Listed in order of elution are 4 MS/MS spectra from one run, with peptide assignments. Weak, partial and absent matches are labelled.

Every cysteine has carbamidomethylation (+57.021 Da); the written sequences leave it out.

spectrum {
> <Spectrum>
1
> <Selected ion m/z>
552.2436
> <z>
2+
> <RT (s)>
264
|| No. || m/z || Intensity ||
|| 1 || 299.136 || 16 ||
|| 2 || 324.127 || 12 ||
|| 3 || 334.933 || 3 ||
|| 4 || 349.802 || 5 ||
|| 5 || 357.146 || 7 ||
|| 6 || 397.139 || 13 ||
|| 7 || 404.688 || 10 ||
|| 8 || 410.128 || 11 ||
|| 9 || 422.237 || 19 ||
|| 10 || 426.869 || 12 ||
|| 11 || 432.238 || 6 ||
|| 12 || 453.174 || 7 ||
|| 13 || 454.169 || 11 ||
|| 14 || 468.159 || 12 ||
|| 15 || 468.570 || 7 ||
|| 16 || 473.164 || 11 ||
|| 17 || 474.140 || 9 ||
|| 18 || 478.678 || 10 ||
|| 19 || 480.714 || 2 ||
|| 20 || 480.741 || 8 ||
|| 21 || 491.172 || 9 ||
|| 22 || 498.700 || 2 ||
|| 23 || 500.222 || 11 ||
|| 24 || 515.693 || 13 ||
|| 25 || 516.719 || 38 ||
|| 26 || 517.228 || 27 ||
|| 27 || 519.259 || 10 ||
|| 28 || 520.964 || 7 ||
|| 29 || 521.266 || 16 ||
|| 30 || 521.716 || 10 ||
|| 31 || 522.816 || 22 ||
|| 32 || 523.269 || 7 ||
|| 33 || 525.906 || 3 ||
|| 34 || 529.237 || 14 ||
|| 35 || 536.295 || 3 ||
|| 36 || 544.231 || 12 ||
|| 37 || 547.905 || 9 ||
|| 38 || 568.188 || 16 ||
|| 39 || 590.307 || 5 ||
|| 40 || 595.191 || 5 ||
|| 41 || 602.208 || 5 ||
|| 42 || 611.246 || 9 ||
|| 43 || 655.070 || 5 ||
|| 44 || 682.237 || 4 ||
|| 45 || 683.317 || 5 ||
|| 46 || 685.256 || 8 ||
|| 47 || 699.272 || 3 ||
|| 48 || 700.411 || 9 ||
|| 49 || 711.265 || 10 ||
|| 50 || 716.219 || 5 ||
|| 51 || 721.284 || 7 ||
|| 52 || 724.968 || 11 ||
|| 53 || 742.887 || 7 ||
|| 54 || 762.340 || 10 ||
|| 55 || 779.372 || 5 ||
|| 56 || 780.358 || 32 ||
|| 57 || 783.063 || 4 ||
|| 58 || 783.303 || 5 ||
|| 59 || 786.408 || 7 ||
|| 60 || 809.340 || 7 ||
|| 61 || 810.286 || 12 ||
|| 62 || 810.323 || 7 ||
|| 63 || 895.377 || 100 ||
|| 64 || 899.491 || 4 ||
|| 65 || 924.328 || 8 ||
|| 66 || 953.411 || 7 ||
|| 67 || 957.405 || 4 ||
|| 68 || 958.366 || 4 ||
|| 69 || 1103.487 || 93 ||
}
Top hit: AHDEN[Deamidated]NQFK (80%); else AHDENN[Deamidated]QFK (20%)
The site of the modification is ambiguous.
Taxon: Brucella abortus
Ions assigned, assuming the first: 895.377 y7; 516.719 y8++; 780.358 y6; 422.237 y3; 568.188 b5; 397.139 b7-NH3++; 810.286 b7; 324.127 b3; 519.259 y4-NH3; 762.340 y6-H2O; 453.174 b4; 682.237 b6

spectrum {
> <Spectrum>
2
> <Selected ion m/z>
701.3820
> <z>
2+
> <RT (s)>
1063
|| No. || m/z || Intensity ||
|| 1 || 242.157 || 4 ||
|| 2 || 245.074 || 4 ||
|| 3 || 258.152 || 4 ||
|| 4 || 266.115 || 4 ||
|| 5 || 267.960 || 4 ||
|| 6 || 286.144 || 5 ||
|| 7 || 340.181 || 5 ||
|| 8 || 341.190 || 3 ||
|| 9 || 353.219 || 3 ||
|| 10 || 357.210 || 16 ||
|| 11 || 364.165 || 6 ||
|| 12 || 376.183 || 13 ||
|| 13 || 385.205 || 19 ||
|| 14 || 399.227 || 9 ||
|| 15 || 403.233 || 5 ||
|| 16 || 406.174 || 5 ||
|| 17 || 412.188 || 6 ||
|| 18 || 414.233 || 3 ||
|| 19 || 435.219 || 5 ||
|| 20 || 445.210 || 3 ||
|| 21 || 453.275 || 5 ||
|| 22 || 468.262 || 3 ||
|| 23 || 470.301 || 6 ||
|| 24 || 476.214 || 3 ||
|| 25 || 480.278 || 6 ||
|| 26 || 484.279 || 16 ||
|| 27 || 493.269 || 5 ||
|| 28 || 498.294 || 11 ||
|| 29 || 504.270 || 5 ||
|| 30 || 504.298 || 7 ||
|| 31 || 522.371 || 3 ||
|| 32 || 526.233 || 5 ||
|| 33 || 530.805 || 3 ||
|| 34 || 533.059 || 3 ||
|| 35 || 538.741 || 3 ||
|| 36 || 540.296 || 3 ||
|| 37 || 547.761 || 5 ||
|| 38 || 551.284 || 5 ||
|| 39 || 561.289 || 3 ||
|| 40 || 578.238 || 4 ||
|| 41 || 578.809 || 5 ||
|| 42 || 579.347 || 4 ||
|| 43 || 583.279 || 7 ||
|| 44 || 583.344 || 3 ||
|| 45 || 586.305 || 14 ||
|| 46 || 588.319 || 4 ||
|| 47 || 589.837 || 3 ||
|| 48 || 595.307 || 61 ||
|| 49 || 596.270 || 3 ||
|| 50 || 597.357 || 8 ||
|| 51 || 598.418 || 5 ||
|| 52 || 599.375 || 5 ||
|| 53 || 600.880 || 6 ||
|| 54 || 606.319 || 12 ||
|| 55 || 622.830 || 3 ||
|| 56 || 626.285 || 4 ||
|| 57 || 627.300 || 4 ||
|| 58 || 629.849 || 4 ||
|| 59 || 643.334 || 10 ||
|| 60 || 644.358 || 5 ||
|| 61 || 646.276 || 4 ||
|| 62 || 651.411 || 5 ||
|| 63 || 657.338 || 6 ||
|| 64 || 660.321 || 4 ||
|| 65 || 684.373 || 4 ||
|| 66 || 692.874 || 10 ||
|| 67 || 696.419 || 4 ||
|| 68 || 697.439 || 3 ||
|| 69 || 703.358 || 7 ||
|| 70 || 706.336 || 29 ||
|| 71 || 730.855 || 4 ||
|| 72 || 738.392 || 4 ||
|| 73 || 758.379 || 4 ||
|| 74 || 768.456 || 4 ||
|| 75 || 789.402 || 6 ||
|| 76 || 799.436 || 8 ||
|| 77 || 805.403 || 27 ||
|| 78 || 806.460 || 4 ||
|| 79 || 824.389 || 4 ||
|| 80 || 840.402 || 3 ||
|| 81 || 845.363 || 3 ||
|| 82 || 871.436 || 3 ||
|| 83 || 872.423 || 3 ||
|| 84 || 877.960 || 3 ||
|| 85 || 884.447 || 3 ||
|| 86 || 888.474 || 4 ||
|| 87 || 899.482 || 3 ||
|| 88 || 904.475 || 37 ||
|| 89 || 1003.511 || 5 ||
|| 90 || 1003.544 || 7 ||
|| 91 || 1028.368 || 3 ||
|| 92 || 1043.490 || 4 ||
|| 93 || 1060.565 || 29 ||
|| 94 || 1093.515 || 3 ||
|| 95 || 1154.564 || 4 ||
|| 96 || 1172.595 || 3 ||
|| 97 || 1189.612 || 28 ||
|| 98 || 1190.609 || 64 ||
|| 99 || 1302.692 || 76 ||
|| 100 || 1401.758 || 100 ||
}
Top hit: VLQ[Deamidated]GVVVSDKNDK (99%)
Explained intensity: 53%
Taxon: Brucella abortus
Stretches of unproven order: S8-K10, N11-K13
Ions assigned: 1401.758 precursor; 1302.692 y12; 595.307 y11++; 904.475 y8; 706.336 y6; 1060.565 y10; 1189.612 y11; 805.403 y7; 586.305 y11-H2O++; 376.183 y3; 498.294 b5; 692.874 precursor-NH3++; 643.334 y12-NH3++; 399.227 b4; 597.357 b6; 1003.544 y9; 480.278 b5-H2O; 470.301 a5; 493.269 y9-H2O++; 579.347 b6-H2O; 1172.595 y11-NH3

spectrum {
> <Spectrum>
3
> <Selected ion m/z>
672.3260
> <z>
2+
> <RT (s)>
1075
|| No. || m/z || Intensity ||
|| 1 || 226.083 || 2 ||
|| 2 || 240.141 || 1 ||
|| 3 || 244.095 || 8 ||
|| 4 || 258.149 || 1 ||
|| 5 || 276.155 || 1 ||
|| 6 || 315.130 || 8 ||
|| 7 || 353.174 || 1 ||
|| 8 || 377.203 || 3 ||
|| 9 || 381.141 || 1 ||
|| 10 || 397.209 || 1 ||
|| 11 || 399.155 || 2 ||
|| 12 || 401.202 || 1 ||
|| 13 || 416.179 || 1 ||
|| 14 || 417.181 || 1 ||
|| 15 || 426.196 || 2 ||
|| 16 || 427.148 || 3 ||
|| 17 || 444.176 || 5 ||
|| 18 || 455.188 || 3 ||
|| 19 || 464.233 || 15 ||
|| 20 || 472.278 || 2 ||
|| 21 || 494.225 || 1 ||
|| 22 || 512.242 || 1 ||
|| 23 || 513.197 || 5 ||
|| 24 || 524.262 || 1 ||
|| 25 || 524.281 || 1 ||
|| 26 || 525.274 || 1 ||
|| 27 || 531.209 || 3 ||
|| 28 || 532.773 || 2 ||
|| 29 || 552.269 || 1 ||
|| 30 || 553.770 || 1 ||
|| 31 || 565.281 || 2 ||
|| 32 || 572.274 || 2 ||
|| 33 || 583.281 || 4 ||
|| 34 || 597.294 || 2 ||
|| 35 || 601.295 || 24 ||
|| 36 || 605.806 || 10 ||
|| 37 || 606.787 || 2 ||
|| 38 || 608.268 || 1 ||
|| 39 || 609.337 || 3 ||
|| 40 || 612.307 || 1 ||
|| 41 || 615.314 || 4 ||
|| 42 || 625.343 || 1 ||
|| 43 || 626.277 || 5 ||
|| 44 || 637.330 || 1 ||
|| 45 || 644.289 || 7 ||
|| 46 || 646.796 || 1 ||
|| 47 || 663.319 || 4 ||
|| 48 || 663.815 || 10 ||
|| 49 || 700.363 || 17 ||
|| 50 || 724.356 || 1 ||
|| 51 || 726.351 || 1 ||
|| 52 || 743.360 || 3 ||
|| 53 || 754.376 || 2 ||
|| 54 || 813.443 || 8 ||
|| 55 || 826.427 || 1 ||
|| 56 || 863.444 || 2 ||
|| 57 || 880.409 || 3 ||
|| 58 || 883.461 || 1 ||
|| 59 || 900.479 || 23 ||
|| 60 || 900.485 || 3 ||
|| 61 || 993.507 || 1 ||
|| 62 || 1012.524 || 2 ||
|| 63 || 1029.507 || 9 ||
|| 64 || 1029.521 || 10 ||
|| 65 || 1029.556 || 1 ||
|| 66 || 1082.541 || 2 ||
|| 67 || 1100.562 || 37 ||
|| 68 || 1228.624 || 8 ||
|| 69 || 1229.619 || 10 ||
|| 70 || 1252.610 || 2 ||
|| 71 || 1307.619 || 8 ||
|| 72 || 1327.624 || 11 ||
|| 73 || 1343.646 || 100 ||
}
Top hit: N[Deamidated]QAESLVHSTEK (75%); else NQ[Deamidated]AESLVHSTEK (25%)
The site of the modification is ambiguous.
Taxon: Brucella abortus
Ions assigned, assuming the first: 1343.646 precursor; 1100.562 y10; 601.295 y5; 900.479 y8; 700.363 y6; 464.233 y4; 1029.521 y9; 605.806 y11-H2O++; 1229.619 y11 13C; 663.815 precursor-NH3++; 813.443 y7; 315.130 b3; 1228.624 y11; 244.095 b2; 644.289 b6; 444.176 b4; 513.197 b5-H2O; 626.277 b6-H2O; 663.319 precursor-H2O++; 583.281 y5-H2O; 880.409 b8; 377.203 y3; 743.360 b7; 427.148 b4-NH3; 531.209 b5; 455.188 internal HSTE; 1082.541 y10-H2O; 226.083 b2-H2O; 401.202 internal AESL; 258.149 y2-H2O; 276.155 y2; 883.461 y8-NH3; 416.179 a4

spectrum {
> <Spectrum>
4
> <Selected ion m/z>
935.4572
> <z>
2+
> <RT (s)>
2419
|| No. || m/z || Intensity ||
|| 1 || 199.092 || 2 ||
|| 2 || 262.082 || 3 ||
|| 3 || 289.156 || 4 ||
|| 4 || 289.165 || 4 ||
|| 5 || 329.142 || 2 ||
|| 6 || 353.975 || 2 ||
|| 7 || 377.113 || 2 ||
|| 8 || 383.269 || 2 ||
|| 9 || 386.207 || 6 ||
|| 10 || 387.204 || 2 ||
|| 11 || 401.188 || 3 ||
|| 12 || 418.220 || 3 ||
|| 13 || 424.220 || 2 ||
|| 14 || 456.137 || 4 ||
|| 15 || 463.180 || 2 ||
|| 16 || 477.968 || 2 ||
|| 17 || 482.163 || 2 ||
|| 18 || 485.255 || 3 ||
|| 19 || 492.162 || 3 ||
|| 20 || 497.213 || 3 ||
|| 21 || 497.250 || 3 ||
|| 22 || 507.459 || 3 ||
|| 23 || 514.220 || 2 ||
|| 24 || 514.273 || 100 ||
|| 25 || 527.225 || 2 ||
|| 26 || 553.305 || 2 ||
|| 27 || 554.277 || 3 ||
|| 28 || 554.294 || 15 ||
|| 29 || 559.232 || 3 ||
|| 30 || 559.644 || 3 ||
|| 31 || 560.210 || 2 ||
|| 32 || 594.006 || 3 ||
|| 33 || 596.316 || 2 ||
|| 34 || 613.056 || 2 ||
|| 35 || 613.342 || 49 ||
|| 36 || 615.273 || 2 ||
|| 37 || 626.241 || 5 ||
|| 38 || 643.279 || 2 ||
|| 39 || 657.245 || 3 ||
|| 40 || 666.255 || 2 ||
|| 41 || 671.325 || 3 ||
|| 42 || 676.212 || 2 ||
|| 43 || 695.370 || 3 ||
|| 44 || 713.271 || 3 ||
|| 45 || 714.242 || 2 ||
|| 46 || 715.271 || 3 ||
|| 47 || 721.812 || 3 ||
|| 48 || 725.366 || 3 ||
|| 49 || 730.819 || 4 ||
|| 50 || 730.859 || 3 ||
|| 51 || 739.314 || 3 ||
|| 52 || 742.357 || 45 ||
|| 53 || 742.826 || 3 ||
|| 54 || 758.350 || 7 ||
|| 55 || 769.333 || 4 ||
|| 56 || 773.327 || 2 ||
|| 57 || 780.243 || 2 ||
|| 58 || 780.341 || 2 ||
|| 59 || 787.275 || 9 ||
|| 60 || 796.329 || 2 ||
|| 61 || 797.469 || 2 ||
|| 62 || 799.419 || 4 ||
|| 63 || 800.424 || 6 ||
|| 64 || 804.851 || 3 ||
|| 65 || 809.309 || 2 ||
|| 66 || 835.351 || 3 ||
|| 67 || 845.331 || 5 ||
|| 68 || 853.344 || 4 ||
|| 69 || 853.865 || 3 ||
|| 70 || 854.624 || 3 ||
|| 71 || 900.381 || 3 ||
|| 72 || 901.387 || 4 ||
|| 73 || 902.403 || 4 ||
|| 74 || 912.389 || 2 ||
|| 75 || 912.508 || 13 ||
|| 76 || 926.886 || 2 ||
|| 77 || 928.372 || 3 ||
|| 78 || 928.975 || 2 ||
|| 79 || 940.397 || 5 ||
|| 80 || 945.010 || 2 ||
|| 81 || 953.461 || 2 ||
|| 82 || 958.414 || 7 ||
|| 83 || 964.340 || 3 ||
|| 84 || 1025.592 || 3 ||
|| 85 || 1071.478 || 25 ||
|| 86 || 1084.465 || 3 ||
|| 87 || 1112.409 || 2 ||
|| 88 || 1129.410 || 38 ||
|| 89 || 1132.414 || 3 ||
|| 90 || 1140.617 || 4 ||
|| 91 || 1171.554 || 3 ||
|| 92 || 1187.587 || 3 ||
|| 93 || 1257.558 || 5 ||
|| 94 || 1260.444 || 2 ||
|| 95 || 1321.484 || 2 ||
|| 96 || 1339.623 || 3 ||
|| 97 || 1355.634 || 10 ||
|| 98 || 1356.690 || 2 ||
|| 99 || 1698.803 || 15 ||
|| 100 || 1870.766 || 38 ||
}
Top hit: AVNDN[Deamidated]GASDILWVPGANR (60%); else AVN[Deamidated]DNGASDILWVPGANR (10%); else none of these (30%)
The site of the modification is ambiguous.
Ions assigned, assuming the first: 514.273 y5; 613.342 y6; 912.508 y8; 958.414 b10; 845.331 b9; 626.241 b7-NH3; 1257.558 b12; 940.397 b10-H2O; 1140.617 y10; 289.165 y2; 799.419 y7; 497.250 y5-NH3; 1339.623 b13-NH3; 1025.592 y9; 713.271 b8-NH3; 615.273 a7; 643.279 b7; 596.316 y6-NH3

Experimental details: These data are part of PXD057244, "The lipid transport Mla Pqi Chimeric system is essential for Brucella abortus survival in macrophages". The biological material was derived from Brucella abortus. Enzymatic digestion was performed using trypsin. Tandem mass spectra were obtained on timsTOF Pro.